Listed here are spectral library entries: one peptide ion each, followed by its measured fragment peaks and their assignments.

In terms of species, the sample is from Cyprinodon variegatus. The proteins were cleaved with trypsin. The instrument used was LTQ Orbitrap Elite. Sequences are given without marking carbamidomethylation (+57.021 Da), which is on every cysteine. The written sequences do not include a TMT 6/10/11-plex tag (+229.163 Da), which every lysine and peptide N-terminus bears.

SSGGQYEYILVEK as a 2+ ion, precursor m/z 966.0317
[101.118,18], [101.695,18], [105.440,20], [106.554,17], [109.753,18], [111.176,19],
[111.661,16], [114.269,24], [116.595,27], [121.783,19], [131.604,19], [133.954,19],
[136.076,113] immonium Y, [156.124,29], [161.013,22], [162.227,20], [166.803,21], [167.682,20],
[173.150,30], [176.160,34], [179.842,19], [182.997,22], [183.769,20], [186.153,36],
[209.211,23], [211.155,23], [229.167,21], [230.170,739] tag ion, [237.555,27], [253.242,670],
[255.248,1000], [255.261,441], [257.255,385], [257.268,328], [259.262,184], [261.269,164],
[289.208,74] a1+, [293.115,47], [301.603,21], [303.067,28], [317.202,80] b1+, [330.141,51] int(SGGQ),
[330.272,35], [331.219,22], [359.816,24], [376.240,25] a2+, [376.276,239] y1+, [404.236,62] b2+,
[422.078,26], [429.090,135], [461.256,57] b3+, [476.173,27], [489.742,31], [490.283,65] a4+,
[505.319,144] y2+, [518.278,76] b4+, [535.306,30], [604.389,159] y3+, [618.342,155] a5+, [646.335,331] b5+,
[649.557,27], [668.289,28], [714.859,29], [717.468,121] y4+, [781.403,130] a6+, [809.400,182] b6+,
[830.553,73] y5+, [899.526,30], [910.442,87] a7+, [920.427,35] b7-H2O+, [938.439,534] b7+, [940.433,44],
[993.610,49] y6+, [1018.758,35], [1073.500,92], [1074.520,57], [1101.503,409] b8+, [1187.610,32],
[1187.946,36], [1214.584,244] b9+, [1221.703,33], [1327.666,117] b10+, [1437.761,40], [1505.611,39],
[1575.501,41], [1664.852,41], [1671.335,47], [1686.629,42], [1703.385,48], [1733.431,44],
[1775.924,53], [1931.042,166] precursor+
How sure: very high, 99%

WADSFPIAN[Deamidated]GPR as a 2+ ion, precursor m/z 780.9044
[110.071,22], [120.081,64] immonium F, [125.287,14], [140.083,16], [155.082,43], [159.092,26] immonium W,
[173.150,56], [175.119,133] y1+, [175.156,14], [183.149,64], [185.177,19], [186.153,87],
[188.160,34], [203.489,17], [207.113,16], [211.144,67], [212.103,37], [215.114,34],
[230.170,616] tag ion, [230.696,14], [231.133,23], [251.248,297], [253.242,386], [255.145,103] y2-NH3+,
[255.248,874], [255.261,225], [256.092,15] int(ADS-H2O), [257.255,264], [257.268,128], [261.268,104],
[262.178,15], [272.172,70] y2+, [274.104,32] int(ADS), [279.913,15], [282.181,30] int(PIA), [295.140,29],
[305.366,19], [308.359,19], [311.182,32] y3-H2O+, [312.167,120] y3-NH3+, [315.177,49], [329.193,1000] y3+,
[331.700,17], [332.159,21] int(SFP), [343.254,28], [349.472,14], [367.763,18], [376.276,17],
[377.834,14], [388.255,106] a1+, [397.208,74] int(PIAN[Deamidated]), [402.196,15], [406.760,20], [416.250,87] b1+,
[417.592,19], [427.193,46] y4-NH3+, [429.089,132], [442.893,16], [457.298,47], [457.826,18],
[463.306,31], [487.286,43] b2+, [488.186,20], [530.331,17], [595.117,18], [602.313,244] b3+,
[614.186,18], [620.203,17], [650.570,17], [653.298,17], [653.420,17], [661.351,46] a4+,
[672.352,18], [689.345,238] b4+, [706.094,17], [706.297,19], [708.368,26] y7-NH3+, [725.391,56] y7+,
[728.203,18], [731.414,30], [736.317,21], [792.965,18], [808.418,121] a5+, [836.413,209] b5+,
[845.185,20], [872.461,33] y8+, [902.905,23], [905.755,21], [933.463,40] b6+, [959.490,171] y9+,
[1007.372,24], [1074.511,55] y10+, [1113.151,23], [1145.552,77] y11+, [1226.539,25], [1232.616,39] b9+,
[1404.676,169], [1417.697,26], [1547.075,31], [1560.801,66] precursor+
How sure: very high, 99%